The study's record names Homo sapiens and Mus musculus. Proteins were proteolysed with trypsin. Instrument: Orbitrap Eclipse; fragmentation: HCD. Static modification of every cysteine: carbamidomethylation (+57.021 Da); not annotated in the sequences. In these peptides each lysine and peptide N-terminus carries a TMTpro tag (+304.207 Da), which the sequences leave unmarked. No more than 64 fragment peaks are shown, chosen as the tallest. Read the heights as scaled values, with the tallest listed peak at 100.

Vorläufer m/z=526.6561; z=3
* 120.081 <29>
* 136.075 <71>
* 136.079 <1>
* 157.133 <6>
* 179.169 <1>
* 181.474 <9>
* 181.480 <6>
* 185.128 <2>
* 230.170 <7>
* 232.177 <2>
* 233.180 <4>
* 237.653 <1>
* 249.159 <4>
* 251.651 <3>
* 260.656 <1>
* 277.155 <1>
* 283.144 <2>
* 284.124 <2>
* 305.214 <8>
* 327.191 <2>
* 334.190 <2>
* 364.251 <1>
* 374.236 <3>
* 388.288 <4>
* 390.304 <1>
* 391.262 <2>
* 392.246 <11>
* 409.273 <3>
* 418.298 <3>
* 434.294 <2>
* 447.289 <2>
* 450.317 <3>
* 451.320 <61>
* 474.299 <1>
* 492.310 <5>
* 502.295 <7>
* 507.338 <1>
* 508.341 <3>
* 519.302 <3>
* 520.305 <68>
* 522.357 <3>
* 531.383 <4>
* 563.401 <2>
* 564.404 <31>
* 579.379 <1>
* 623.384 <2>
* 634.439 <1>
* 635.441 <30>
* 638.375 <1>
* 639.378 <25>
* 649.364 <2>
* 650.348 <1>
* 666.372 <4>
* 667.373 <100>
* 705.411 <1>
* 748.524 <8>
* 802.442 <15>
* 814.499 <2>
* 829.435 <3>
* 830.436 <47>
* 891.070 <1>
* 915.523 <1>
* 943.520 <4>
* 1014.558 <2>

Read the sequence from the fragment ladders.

Since the precursor at m/z 526.6561 has charge 3+, its neutral mass is 1576.946 Da.

y series read C-terminus first; origin at water plus a proton (19.018):
y1 451.320: +432.302 = K(+304.21)
y2 564.404: +113.084 = L/I
y3 635.441: +71.037 = A
y4 748.524: +113.083 = L/I
Interval from the last y ion to the full peptide (MH+): 829.43 = a gap (residues unknown)

The b ions, taken from the N-terminus, build up from a proton (1.007):
b1 392.246: +391.239 = S with the terminal +304.21
b2 520.305: +128.059 = Q
b3 667.373: +147.068 = F
b4 830.436: +163.063 = Y
b5 943.520: +113.084 = L/I
b6 1014.558: +71.038 = A
The whole peptide (MH+ - H2O) lies 545.39 above the last b ion, matching a gap that may be K(+304.21) + L/I (this step gives no order)

The peptide that matches is SQFYIALK, with a calculated mass of 1576.947 Da. The ladders do not distinguish L from I.

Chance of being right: 0.99
Peak assignments: 667.37 = b(3)+; 136.08 = imm Y; 520.31 = b(2)+; 451.32 = y(1)+; 830.44 = b(4)+; 564.40 = y(2)+; 635.44 = y(3)+; 120.08 = imm F; 639.38 = a(3)+; 802.44 = a(4)+; 392.25 = b(1)+; 305.21 = whole tag; 748.52 = y(4)+; 502.30 = b(2)-H2O+; 157.13 = internal IA-CO; 492.31 = a(2)+; 249.16 = internal YI-CO; 943.52 = b(5)+; 185.13 = internal IA; 1014.56 = b(6)+; 434.29 = y(1)-NH3+; 649.36 = b(3)-H2O+; 277.16 = internal YI; 364.25 = a(1)+; 915.52 = a(5)+; 650.35 = b(3)-NH3+